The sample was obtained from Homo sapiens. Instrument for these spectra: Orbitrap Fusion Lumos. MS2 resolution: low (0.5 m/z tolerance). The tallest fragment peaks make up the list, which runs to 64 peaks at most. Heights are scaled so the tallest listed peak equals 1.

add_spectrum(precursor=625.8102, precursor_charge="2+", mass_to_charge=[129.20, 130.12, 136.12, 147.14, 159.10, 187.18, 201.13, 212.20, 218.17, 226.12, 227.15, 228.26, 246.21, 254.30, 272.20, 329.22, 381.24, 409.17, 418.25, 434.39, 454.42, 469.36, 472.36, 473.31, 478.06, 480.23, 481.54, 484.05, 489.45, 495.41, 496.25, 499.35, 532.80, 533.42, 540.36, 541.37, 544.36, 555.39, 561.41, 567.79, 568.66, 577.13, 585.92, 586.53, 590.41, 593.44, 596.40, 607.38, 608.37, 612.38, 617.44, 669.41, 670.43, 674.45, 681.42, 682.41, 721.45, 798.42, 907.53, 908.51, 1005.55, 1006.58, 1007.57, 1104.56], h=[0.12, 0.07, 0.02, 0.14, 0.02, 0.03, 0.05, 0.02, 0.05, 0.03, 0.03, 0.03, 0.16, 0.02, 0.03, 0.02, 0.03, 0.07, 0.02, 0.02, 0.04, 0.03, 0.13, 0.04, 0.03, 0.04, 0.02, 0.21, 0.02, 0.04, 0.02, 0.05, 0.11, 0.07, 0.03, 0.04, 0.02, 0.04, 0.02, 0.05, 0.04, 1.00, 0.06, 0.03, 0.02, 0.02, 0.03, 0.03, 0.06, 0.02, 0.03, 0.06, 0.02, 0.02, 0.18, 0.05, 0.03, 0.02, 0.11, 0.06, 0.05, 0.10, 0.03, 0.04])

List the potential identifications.
ADVGRLS[+79.9663]PEVK [0.90] or QDIKPANGS[+79.9663]LK [0.05]

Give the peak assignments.
y1-H2O	129.20
y1	147.14
a2	159.10
b2	187.18
y2	246.21
y4	472.36
y4 iso1	473.31
y9-H3PO4(2+)	484.05
b5	499.35
y9(2+)	532.80
y5-H3PO4	541.37
parent-H3PO4(2+)	577.13
b6	612.38
b7-H3PO4	681.42
b7-H3PO4 iso1	682.41
b9-H3PO4	907.53
b9	1005.55
b10-H3PO4	1006.58
b10-H3PO4 iso1	1007.57
b10	1104.56

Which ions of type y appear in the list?
y1, y2, y4 and y9.